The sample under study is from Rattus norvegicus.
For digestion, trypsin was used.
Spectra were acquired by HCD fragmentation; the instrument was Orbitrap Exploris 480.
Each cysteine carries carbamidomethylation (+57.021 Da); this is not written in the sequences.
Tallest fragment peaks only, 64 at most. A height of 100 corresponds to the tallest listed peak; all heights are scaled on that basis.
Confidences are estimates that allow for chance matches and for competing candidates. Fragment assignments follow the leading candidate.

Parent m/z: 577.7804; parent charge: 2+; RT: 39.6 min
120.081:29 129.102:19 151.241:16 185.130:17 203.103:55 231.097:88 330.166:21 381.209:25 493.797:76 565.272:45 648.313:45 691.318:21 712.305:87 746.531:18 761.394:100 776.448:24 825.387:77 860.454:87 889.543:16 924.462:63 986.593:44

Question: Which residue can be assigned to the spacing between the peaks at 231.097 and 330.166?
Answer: The two peaks differ by 99.069; this matches valine (V), residue mass 99.068.

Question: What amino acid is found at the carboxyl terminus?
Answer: Arginine (R).

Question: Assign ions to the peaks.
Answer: 565.272: y4; 712.305: y5; 825.387: y6; 924.462: y7; 231.097: b2; 330.166: b3; 648.313: y5-CH4SO; 761.394: y6-CH4SO; 203.103: a2; 120.081: imm F

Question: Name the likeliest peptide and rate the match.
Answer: TEVLM(+15.99)ENFR (very strong, 99%)

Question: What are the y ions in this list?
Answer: y4, y5, y6 and y7.